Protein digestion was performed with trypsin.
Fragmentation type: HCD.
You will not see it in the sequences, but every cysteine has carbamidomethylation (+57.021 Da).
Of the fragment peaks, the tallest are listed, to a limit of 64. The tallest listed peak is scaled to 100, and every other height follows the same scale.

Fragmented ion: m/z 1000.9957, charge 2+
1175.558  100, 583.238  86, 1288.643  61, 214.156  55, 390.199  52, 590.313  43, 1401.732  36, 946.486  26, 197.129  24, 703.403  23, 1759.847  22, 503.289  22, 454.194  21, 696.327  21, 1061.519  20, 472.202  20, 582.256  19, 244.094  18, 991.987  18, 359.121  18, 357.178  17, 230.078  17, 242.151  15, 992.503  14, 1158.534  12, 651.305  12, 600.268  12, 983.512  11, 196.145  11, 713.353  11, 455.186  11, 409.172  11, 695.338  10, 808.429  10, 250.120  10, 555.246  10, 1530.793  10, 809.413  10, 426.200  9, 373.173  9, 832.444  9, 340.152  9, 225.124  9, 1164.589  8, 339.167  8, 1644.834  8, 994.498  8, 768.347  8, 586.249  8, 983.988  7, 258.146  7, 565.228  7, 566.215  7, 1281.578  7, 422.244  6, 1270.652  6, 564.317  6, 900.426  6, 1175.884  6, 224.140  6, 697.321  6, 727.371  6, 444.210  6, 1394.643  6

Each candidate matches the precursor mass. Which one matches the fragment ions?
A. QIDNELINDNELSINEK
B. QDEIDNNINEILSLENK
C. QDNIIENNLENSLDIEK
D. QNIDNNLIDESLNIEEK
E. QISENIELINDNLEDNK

Option A. Ion types: b and y; matched: 17 for A, 5 for B, 4 for C, 2 for D and 2 for E.

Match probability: 0.99
Explained peaks: 390.20 = y3, 503.29 = y4, 590.31 = y5, 703.40 = y6, 832.44 = y7, 946.49 = y8, 1061.52 = y9, 1175.56 = y10, 1288.64 = y11, 1401.73 = y12, 1530.79 = y13, 1644.83 = y14, 1759.85 = y15, 242.15 = b2, 357.18 = b3, 600.27 = b5, 713.35 = b6, 258.15 = y2-H2O, 373.17 = y3-NH3, 1158.53 = y10-NH3, 1270.65 = y11-H2O, 224.14 = b2-H2O, 225.12 = b2-NH3, 339.17 = b3-H2O, 340.15 = b3-NH3, 454.19 = b4-NH3, 582.26 = b5-H2O, 583.24 = b5-NH3, 695.34 = b6-H2O, 696.33 = b6-NH3, 808.43 = b7-H2O, 809.41 = b7-NH3, 1281.58 = b11-NH3, 1394.64 = b12-NH3, 214.16 = a2, 991.99 = prec-H2O(2+), 230.08 = int(DN), 244.09 = int(NE), 359.12 = int(DNE), 444.21 = int(NELS)